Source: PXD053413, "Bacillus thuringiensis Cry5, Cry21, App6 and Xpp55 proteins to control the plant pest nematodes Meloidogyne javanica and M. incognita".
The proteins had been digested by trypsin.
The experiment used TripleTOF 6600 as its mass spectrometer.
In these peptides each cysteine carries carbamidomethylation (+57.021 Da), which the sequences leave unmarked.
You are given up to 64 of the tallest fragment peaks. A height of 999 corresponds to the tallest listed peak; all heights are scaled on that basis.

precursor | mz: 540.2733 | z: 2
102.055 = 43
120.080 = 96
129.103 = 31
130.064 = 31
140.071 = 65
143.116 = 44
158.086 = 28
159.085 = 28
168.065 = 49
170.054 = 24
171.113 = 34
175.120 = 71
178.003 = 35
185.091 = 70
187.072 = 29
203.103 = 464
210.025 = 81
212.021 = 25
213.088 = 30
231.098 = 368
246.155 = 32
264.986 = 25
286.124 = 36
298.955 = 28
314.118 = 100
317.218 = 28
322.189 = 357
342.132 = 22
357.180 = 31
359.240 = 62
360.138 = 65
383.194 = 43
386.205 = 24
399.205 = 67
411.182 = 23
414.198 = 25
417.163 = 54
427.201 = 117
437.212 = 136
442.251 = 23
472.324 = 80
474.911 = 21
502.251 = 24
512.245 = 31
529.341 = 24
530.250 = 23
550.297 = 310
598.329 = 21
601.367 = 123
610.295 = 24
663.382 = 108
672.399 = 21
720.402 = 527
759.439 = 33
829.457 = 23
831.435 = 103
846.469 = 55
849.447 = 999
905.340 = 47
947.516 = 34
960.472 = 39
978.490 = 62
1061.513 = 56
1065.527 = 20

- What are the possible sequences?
  TEEGLLDFR - confident

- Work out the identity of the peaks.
  - y7+, 849.447
- y6+, 720.402
- a2+, 203.103
- b2+, 231.098
- y2+, 322.189
- y4+, 550.297
- y3+, 437.212
- y5+, 663.382
- y7-H2O+, 831.435
- Imm-F, 120.080
- y1+, 175.120
- b3+, 360.138
- y8+, 978.490
- b4+, 417.163
- Imm-E, 102.055
- y8-H2O+, 960.472
- int(GL), 171.113
- b5-H2O+, 512.245
- b2-H2O+, 213.088
- int(EG), 187.072
- a5+, 502.251
- b5+, 530.250
- b3-H2O+, 342.132

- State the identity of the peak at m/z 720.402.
  Identity of m/z 720.402: y6+ - the last 6 residues (GLLDFR), charge 1+.

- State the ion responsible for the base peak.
  That peak, m/z 849.447, is y7+: the last 7 residues (EGLLDFR), charge 1+.